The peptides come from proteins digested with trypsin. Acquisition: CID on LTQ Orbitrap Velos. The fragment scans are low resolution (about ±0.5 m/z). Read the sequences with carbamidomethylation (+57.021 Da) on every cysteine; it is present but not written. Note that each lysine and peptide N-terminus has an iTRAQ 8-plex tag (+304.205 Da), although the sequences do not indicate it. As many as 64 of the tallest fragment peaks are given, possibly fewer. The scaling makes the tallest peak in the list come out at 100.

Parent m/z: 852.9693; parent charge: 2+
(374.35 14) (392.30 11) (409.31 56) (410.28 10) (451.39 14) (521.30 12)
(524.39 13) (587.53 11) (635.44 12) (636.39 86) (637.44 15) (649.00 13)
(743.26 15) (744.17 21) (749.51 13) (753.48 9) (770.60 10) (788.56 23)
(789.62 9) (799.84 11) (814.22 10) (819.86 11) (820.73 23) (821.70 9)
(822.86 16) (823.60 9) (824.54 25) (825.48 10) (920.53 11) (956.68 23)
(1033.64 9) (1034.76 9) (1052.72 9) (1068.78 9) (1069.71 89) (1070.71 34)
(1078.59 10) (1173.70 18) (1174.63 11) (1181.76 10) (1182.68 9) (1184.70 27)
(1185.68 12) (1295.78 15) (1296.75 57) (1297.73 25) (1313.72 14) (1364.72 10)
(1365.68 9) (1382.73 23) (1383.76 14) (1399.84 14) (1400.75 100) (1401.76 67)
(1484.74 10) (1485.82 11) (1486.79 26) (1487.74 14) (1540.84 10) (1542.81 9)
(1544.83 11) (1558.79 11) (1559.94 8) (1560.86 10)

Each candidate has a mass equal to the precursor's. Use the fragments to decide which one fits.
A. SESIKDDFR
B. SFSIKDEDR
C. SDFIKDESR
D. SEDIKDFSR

SEDIKDFSR, listed as D. Matched b and y ions: 5 for A, 2 for B, 2 for C and 13 for D.

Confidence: 0.99
What each peak is: 392.30 b1 | 409.31 y3 | 410.28 y3 M+1 | 521.30 b2 | 524.39 y4 | 636.39 b3 | 637.44 b3 M+1 | 749.51 b4 | 956.68 y5 | 1069.71 y6 | 1070.71 y6 M+1 | 1181.76 b5 | 1182.68 b5 M+1 | 1184.70 y7 | 1185.68 y7 M+1 | 1295.78 y8-H2O | 1296.75 b6 | 1297.73 b6 M+1 | 1313.72 y8